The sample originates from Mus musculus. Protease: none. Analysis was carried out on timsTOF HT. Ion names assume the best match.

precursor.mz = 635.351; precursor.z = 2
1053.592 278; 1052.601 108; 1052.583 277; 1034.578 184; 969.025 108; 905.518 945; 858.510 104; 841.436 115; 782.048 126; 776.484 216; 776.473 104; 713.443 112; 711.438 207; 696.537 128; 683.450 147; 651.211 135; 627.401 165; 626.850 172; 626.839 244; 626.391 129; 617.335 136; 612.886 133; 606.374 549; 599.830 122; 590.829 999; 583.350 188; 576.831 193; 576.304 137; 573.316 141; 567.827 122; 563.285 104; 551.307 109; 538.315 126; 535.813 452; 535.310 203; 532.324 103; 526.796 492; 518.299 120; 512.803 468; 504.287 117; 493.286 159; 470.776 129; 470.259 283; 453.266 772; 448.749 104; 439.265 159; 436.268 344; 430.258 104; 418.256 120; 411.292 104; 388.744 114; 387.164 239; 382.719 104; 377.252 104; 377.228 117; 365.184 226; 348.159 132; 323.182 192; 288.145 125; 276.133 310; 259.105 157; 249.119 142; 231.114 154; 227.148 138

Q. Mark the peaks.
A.
365.184 y3+ +FQA
538.315 y10++
323.182 b3+ +GHK
436.268 b4+ +L
493.286 b5+ +G
606.374 b6+ +L
776.473 b8+ +GL
388.744 b8++
905.518 b9+ +E
453.266 b9++
1052.583 b10+ +F
526.796 b10++
590.829 b11++ +Q
348.159 y3-NH3+
418.256 b4-H2O+
1034.578 b10-H2O+
626.839 prec-NH3++
276.133 internal FQ
1053.592 b10+ 13C

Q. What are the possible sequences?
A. GHKLGLGLEFQA
ID confidence: very high, 99%

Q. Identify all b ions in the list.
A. b3, b4, b5, b6, b8, b9, b10 and b11.

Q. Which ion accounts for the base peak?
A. You are looking at b11++ at m/z 590.829, which corresponds to the first 11 residues (GHKLGLGLEFQ), charge 2+.